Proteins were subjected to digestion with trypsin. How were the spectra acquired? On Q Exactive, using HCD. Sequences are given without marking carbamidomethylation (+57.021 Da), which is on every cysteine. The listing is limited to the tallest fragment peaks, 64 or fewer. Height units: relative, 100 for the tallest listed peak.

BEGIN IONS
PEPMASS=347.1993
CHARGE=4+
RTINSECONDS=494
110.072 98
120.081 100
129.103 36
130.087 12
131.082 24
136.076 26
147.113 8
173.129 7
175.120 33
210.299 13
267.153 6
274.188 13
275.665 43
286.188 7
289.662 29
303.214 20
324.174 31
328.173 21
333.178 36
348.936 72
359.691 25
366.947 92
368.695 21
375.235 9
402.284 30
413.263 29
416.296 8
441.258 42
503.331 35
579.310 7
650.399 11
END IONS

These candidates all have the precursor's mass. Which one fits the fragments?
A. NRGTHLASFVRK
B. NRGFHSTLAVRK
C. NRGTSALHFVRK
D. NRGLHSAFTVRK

D
Ion types: b and y; matched: 4 for A, 4 for B, 4 for C and 10 for D.

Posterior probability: 99%
Labelled peaks: 120.081 = imm. F, 110.072 = imm. H, 441.258 = b4, 333.178 = b6^2, 129.103 = y1-H2O, 503.331 = y4, 324.174 = b6-H2O^2, 402.284 = y3, 289.662 = b5^2, 413.263 = a4, 359.691 = b7-H2O^2, 328.173 = b3, 368.695 = b7^2, 303.214 = y2, 130.087 = y1-NH3, 650.399 = y5, 147.113 = y1, 286.188 = y2-NH3